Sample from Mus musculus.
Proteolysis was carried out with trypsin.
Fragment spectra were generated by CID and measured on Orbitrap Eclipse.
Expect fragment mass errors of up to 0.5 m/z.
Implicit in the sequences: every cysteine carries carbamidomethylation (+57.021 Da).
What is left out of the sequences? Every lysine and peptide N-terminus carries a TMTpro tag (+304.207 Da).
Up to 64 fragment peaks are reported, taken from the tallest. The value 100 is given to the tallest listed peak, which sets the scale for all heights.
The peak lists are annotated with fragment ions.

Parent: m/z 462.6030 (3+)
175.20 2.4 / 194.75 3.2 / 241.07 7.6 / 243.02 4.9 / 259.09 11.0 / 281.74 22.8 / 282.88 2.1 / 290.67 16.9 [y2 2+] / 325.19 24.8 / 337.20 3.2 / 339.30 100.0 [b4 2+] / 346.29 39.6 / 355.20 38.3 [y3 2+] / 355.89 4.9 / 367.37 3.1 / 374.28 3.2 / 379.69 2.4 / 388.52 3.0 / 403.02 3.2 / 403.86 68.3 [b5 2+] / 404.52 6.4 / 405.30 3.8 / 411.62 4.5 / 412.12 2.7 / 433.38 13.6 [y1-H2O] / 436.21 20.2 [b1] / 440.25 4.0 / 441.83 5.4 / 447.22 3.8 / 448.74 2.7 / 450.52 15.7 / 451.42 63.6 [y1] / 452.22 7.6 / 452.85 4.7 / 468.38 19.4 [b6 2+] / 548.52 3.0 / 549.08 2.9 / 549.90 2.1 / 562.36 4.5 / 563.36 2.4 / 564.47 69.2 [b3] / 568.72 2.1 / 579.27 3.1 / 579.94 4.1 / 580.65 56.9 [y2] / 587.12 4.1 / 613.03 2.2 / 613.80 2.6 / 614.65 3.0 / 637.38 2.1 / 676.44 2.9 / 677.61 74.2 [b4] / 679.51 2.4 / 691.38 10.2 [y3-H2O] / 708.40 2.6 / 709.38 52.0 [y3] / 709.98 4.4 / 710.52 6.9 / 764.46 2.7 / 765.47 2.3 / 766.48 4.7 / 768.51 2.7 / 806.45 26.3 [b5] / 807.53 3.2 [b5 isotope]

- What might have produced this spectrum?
  MGALEEK, confident, 99%

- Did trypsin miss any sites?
  None were missed.

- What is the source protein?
  Liprin-alpha-3 (Ppfia3, P60469), residues 453 to 459.

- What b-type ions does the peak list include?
  b1, b3, b4, b5 and b6.